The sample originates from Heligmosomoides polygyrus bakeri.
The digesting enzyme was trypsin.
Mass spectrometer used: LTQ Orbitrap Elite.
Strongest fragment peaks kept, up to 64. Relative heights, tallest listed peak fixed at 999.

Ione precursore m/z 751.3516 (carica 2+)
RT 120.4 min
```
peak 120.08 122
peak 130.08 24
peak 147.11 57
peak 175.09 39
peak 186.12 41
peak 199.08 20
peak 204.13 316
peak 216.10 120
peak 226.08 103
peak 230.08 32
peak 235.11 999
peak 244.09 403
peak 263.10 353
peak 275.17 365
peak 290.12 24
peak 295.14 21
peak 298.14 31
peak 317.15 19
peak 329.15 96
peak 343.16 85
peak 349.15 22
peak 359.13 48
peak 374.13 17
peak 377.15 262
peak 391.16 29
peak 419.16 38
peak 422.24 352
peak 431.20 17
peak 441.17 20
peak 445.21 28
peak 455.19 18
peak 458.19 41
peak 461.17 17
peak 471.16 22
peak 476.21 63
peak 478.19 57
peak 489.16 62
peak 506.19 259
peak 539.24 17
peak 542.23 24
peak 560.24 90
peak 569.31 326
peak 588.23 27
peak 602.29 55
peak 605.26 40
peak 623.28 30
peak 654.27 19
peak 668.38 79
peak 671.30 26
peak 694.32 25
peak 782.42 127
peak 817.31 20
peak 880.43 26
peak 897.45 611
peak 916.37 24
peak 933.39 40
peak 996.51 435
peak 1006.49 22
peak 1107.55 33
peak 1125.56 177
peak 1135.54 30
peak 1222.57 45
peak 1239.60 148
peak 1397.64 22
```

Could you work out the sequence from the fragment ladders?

The precursor, m/z 751.3516 with charge state 2+, has neutral mass 1500.689 Da.

y series, reading in from the C-terminus, initial value water plus a proton (19.018):
y1 147.11: +128.09 = K
y2 204.13: +57.02 = G
y3 275.17: +71.04 = A
y4 422.24: +147.07 = F
y5 569.31: +147.07 = F
y6 668.38: +99.07 = V
y7 782.42: +114.04 = N
y8 897.45: +115.03 = D
y9 996.51: +99.06 = V
y10 1125.56: +129.05 = E
y11 1239.60: +114.04 = N
Final y -> MH+: 262.10 = a gap, perhaps C(+45.99) + L/I, or D + F, or M + M

b series, N-terminal residue first, counted from a proton (1.007):
b2 263.10: +262.09 = a gap, perhaps C(+45.99) + L/I, or D + F, or M + M
b3 377.15: +114.05 = N
b4 506.19: +129.04 = E
b5 605.26: +99.07 = V
b 933.39: +328.13 = an unread stretch

Putting the steps together: [gap 262.09]NEVDNVFFAGK. This is not a full sequence.

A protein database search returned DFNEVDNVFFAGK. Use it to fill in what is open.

262.09: DF, 262.095 by calculation
Total: 1500.689 Da calculated, 1500.689 Da from the precursor.

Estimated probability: 99%
Assigned peaks: y1 +K (147.11); y2 +G (204.13); y3 +A (275.17); y4 +F (422.24); y5 +F (569.31); y6 +V (668.38); y7 +N (782.42); y8 +D (897.45); y9 +V (996.51); y10 +E (1125.56); y11 +N (1239.60); b2 +DF (263.10); b3 +N (377.15); b4 +E (506.19); b5 +V (605.26); b8 +DNV (933.39); y2-H2O (186.12); y10-H2O (1107.55); y11-NH3 (1222.57); b3-H2O (359.13); b4-NH3 (489.16); b5-NH3 (588.23); b7-NH3 (817.31); b8-NH3 (916.37); a2 (235.11); a3 (349.15); a4 (478.19); internal-NE-CO (216.10); internal-NE-H2O (226.08); internal-NE (244.09); internal-FF (295.14); internal-VDN (329.15); internal-NEV (343.16); internal-FNE (391.16); internal-NEVD (458.19); internal-DNVF (476.21); imm. F (120.08)